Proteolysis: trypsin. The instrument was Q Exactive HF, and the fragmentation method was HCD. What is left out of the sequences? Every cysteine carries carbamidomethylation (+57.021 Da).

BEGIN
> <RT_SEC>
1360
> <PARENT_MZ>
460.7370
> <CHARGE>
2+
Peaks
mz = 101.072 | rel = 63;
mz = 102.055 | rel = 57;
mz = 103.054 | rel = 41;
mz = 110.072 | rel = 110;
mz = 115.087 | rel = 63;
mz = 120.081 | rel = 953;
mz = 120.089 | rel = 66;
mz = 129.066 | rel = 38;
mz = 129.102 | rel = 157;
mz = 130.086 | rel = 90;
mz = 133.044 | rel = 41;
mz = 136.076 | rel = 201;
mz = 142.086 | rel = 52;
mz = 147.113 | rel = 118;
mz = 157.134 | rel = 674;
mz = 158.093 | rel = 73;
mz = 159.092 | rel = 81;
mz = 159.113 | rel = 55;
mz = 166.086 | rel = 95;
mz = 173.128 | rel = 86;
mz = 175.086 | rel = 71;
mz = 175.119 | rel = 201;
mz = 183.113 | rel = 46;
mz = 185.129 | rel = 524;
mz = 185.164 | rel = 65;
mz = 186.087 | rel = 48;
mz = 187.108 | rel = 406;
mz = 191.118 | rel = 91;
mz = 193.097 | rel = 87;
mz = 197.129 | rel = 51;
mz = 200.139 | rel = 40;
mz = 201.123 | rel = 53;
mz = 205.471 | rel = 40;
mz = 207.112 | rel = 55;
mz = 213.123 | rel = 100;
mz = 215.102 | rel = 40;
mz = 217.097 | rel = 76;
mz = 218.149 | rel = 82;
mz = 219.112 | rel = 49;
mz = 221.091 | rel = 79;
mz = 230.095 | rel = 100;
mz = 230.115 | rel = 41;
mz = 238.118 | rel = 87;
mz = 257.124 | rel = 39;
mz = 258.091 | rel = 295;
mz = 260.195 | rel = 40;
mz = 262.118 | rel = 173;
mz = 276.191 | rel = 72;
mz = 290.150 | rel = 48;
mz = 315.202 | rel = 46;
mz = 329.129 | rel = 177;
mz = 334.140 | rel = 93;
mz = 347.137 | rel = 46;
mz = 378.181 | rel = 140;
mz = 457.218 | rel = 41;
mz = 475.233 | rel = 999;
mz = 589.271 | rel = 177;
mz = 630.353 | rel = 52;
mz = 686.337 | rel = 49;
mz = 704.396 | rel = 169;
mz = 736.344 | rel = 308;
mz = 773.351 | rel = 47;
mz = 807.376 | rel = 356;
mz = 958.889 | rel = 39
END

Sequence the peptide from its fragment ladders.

The precursor appears at m/z 460.7370 with charge 2+; its neutral mass is 919.459 Da.

Beginning at water plus a proton (19.018), read the y ions from the C-terminus:
y1 147.113: +128.095 = K
y2 218.149: +71.036 = A
y3 378.181: +160.032 = C(+57.02)
y4 475.233: +97.052 = P
y5 589.271: +114.038 = N
y6 736.344: +147.073 = F
y7 807.376: +71.032 = A
From the last y ion to the whole peptide (MH+): 113.09 = L/I

The spectrum is assigned to IAFNPCAK, calculated mass 919.459 Da. The steps do not tell L from I, so the letters chosen there are not shown by the ladders.

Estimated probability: 99%
Interpreted peaks: y(4) at 475.233 | immonium F at 120.081 | a(2) at 157.134 | b(2) at 185.129 | y(7) at 807.376 | y(6) at 736.344 | int. PC at 258.091 | y(5) at 589.271 | int. PCA at 329.129 | int. FN at 262.118 | y(1)-H2O at 129.102 | y(3) at 378.181 | y(1) at 147.113 | int. PC-CO at 230.095 | int. AF-CO at 191.118 | y(1)-NH3 at 130.086 | y(4)²⁺ at 238.118 | y(2) at 218.149 | y(2)-NH3 at 201.123 | int. AF at 219.112 | immonium C(cam) at 133.044 | y(2)-H2O at 200.139